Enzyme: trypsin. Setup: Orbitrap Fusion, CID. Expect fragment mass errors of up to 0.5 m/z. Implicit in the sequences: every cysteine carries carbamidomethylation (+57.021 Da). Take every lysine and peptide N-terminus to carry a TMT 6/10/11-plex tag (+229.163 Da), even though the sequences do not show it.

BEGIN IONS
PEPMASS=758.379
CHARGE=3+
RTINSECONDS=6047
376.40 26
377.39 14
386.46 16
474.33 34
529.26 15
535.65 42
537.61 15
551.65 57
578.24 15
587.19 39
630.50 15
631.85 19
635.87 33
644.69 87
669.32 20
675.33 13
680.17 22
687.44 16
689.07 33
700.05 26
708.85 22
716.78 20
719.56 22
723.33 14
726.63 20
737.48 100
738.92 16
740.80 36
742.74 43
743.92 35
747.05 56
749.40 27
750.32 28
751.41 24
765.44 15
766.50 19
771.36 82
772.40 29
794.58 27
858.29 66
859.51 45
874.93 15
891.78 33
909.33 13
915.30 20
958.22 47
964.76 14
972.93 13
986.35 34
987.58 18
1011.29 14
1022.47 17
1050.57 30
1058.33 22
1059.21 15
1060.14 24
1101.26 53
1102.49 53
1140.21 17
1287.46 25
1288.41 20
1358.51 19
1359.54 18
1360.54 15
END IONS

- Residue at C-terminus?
  Arginine (R).

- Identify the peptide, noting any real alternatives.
  AIDGTNNWWQSPSIQNGR - 99%

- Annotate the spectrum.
  b3 529.26
y5 587.19
b9 2+ 644.69
b5-H2O 669.32
y11 2+ 680.17
b11-H2O 2+ 742.74
y7 771.36
y7 13C 772.40
y8 858.29
b7 915.30
y9 986.35
b9 1287.46
b9 13C 1288.41
y11 1358.51
y11 13C 1359.54

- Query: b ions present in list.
  b3, b7 and b9.

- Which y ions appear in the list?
  y5, y7, y8, y9 and y11.

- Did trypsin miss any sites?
  None present.